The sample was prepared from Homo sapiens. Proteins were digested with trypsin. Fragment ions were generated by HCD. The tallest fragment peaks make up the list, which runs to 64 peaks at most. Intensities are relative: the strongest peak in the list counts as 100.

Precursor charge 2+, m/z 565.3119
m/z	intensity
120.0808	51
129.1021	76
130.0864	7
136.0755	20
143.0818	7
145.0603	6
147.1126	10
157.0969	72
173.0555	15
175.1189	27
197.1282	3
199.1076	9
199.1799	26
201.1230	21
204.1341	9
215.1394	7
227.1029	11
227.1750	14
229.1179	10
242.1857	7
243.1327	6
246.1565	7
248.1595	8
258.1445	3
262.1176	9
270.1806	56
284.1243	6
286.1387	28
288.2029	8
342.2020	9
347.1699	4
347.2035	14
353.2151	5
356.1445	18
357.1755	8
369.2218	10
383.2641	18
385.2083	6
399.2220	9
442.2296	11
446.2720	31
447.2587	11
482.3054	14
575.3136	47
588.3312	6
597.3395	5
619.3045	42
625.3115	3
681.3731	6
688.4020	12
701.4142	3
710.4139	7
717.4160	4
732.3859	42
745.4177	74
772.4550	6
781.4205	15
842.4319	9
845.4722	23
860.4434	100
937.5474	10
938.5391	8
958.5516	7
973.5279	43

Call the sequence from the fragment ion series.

A precursor at m/z 565.3119 with charge 2+ means a neutral mass of 1128.609 Da.

The y series goes from the C-terminus, and its starting value is water plus a proton (19.018):
y1 175.1189: +156.1011 = R
y2 246.1565: +71.0376 = A
y3 347.2035: +101.0470 = T
y4 446.2720: +99.0685 = V
y5 575.3136: +129.0416 = E
y6 688.4020: +113.0884 = L/I
y7 745.4177: +57.0157 = G
y8 860.4434: +115.0257 = D
y9 973.5279: +113.0845 = L/I
MH+ minus the last y ion: 156.09 = a gap (could be R, or G + V, in either order)

Starting from a proton (1.007), the b series reads from the N-terminus:
b(n) 157.0969: +156.0896 = a gap (could be R, or G + V, in either order)
b(n) 270.1806: +113.0837 = L/I
b(n) 385.2083: +115.0277 = D
b(n) 442.2296: +57.0213 = G

Reading, N- to C-terminus: <gap 156.0896>LDGLEVTAR (unresolved stretches are given as masses). I and L are not distinguished.

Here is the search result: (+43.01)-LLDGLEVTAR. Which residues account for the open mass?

156.0896 = (+43.01)-L (calculated 156.090)
The peptide's calculated mass is 1128.614 Da.

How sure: near certain
Annotation: 175.1189 y1 | 246.1565 y2 | 347.2035 y3 | 446.2720 y4 | 575.3136 y5 | 688.4020 y6 | 745.4177 y7 | 860.4434 y8 | 973.5279 y9 | 157.0969 b1 | 270.1806 b2 | 385.2083 b3 | 442.2296 b4 | 842.4319 y8-H2O | 129.1021 a1 | 242.1857 a2 | 145.0603 internal-DG-CO | 173.0555 internal-DG | 201.1230 internal-VT | 215.1394 internal-LE-CO | 229.1179 internal-LD | 243.1327 internal-LE | 286.1387 internal-LDG | 342.2020 internal-LEV | 399.2220 internal-LDGL